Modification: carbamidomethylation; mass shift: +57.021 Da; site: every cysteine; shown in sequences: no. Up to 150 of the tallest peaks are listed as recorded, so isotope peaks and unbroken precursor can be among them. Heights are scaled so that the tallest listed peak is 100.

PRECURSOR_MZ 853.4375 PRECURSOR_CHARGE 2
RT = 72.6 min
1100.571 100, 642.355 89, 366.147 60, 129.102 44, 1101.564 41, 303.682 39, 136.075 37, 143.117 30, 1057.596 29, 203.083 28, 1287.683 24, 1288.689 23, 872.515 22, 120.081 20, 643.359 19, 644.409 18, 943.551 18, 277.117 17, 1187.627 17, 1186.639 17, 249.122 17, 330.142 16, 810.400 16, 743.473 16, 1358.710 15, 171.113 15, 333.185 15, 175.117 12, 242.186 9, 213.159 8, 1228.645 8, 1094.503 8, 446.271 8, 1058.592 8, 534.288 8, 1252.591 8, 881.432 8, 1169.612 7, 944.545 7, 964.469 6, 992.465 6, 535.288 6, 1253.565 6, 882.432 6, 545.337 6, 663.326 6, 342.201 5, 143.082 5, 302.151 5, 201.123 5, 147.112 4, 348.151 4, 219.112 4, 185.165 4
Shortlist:
1. EFAATENAEVVVISAR | 99%
PTMs: none | Elemental formula: C74H120N20O26 | Calculated mass: 1704.8683 Da | Mass error: -4.6 ppm | Explained intensity: 32% | Bonds covered: 13 of 15 | Protein match: Ribosome-binding ATPase YchF (ychF, A0AAX1K1Y5) | Position in protein: 232-247 | Taxon: Streptococcus mutans | Measured neutral mass: 1704.860 Da | Residues whose order the peaks leave open: E1-F2, S14-A15
Explained peaks: {"1057.596": "y10", "1287.683": "y12", "1288.689": "y12 iso1", "872.515": "y8", "120.081": "immonium F", "644.409": "y6", "943.551": "y9", "277.117": "b2", "1186.639": "y11", "249.122": "a2", "330.142": "b3-H2O", "743.473": "y7", "1358.710": "y13", "333.185": "y3", "175.117": "y1", "446.271": "y4", "1058.592": "y10 iso1", "1169.612": "y11-NH3", "545.337": "y5", "348.151": "b3"}
Another precursor seems to contribute: AVDDFEM(ox)AFEGTGATK [z=2] - y1 147.112, b2 171.113, y6 534.288, y7 663.326, y8 810.400, y9 881.432

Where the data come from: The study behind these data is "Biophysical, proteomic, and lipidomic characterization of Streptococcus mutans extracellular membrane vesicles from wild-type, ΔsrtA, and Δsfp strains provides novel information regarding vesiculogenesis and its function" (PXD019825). Organism of origin: Streptococcus mutans serotype C. The sample: material: cytoplasmic membrane; medium: Terleckyj defined medium; genotype: wild type. The protease used was trypsin. These spectra were measured on Q Exactive HF.